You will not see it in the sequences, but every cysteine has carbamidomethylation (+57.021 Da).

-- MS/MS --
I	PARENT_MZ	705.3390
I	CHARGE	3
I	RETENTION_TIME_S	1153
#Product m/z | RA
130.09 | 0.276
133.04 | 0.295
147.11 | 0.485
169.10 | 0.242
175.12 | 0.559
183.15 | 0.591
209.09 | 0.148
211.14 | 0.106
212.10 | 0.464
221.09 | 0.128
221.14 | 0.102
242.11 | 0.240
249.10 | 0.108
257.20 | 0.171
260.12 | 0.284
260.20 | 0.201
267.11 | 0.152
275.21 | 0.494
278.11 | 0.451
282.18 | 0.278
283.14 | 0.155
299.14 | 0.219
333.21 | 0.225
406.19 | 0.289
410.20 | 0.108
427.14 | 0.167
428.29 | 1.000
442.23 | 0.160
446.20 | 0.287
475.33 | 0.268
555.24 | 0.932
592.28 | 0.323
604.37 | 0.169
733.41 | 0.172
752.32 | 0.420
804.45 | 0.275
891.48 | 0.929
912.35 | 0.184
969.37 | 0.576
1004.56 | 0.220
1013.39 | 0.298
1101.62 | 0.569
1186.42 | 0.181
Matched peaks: [(147.11, "y1"), (275.21, "y2"), (475.33, "y4"), (604.37, "y5"), (733.41, "y6"), (804.45, "y7"), (891.48, "y8"), (1004.56, "y9"), (1101.62, "y10"), (555.24, "b4"), (1013.39, "b8"), (130.09, "y1-NH3"), (257.20, "y2-H2O"), (299.14, "PNS internal"), (427.14, "CEH internal"), (133.04, "C(cam) immonium")]
Candidate peptides:
* KCEHPNSCPLSAEESIKK - 0.99
Modified residues: only the fixed ones
Chemical formula: C87H144N26O31S2
Calculated monoisotopic mass: 2112.9932 Da
Precursor error: +0.9 ppm
Matched intensity: 43%
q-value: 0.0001
Organism: Equus caballus
Order taken from the database: K1-H4, P5-C8, S15-I16

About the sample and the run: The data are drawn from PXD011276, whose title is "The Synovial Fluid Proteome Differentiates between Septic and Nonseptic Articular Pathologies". Taxonomy: Equus caballus. Conditions of this sample: material: synovial fluid; health: healthy; collection: post mortem, abattoir; extract: ProteoMiner low-abundance protein enrichment, on-bead tryptic digest. Digest: trypsin. Spectra from Q Exactive.